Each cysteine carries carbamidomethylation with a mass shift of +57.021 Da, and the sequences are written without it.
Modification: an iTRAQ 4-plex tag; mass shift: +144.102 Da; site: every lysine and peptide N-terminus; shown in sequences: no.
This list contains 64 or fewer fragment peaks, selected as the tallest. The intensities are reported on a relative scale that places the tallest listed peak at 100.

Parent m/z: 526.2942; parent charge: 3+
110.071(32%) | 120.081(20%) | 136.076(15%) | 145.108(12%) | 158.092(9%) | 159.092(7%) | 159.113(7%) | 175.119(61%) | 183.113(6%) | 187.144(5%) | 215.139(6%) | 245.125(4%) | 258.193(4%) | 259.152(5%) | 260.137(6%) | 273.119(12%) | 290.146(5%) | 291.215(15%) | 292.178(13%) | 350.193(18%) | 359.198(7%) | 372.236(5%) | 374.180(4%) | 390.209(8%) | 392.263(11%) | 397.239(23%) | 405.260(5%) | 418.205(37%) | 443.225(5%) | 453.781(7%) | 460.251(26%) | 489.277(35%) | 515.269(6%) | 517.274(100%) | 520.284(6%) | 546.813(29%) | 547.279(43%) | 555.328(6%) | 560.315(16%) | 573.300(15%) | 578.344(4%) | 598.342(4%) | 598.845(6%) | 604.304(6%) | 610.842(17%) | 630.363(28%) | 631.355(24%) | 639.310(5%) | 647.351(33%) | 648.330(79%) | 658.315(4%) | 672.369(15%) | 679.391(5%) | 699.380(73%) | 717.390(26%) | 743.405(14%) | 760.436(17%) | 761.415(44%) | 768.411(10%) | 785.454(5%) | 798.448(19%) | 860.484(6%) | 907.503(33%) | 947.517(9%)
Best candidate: DTGVISVLTSGLDR
Certainty: 99%
Modified residues: only the fixed ones; Calculated monoisotopic mass: 1575.8590 Da; Precursor mass error: +1.1 ppm; Matched intensity: 58%; Cleavages seen: 11 of 13; Protein match: Cadherin-1 (Cdh1, P09803); Protein positions: 324-337; Order not shown by the fragments: T2-G3, G11-L12
Ions assigned:
110.071(32%) [none] | 120.081(20%) [none] | 136.076(15%) [none] | 145.108(12%) [cleaved tag] | 158.092(9%) [y1-NH3] | 159.092(7%) [none] | 159.113(7%) [none] | 175.119(61%) [y1] | 183.113(6%) [none] | 187.144(5%) [LT-CO internal] | 215.139(6%) [LT internal] | 245.125(4%) [none] | 258.193(4%) [none] | 259.152(5%) [none] | 260.137(6%) [b1] | 273.119(12%) [y2-NH3] | 290.146(5%) [y2] | 291.215(15%) [none] | 292.178(13%) [none] | 350.193(18%) [none] | 359.198(7%) [none] | 372.236(5%) [none] | 374.180(4%) [none] | 390.209(8%) [a3] | 392.263(11%) [none] | 397.239(23%) [none] | 405.260(5%) [none] | 418.205(37%) [b3] | 443.225(5%) [y4-NH3] | 453.781(7%) [none] | 460.251(26%) [y4] | 489.277(35%) [a4] | 515.269(6%) [none] | 517.274(100%) [b4] | 520.284(6%) [none] | 546.813(29%) [none] | 547.279(43%) [y5] | 555.328(6%) [none] | 560.315(16%) [none] | 573.300(15%) [none] | 578.344(4%) [none] | 598.342(4%) [none] | 598.845(6%) [none] | 604.304(6%) [none] | 610.842(17%) [none] | 630.363(28%) [b5] | 631.355(24%) [none] | 639.310(5%) [none] | 647.351(33%) [none] | 648.330(79%) [y6] | 658.315(4%) [none] | 672.369(15%) [none] | 679.391(5%) [none] | 699.380(73%) [b6-H2O] | 717.390(26%) [b6] | 743.405(14%) [y7-H2O] | 760.436(17%) [none] | 761.415(44%) [y7] | 768.411(10%) [none] | 785.454(5%) [none] | 798.448(19%) [b7-H2O] | 860.484(6%) [y8] | 907.503(33%) [none] | 947.517(9%) [y9]

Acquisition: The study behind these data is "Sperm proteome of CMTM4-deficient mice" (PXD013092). The sample is from Mus musculus. Experimental condition: material: sperm; itraq mix: Cmtm4 knockout and wild type. Digestion was done with trypsin. What were the spectra measured on? Q Exactive.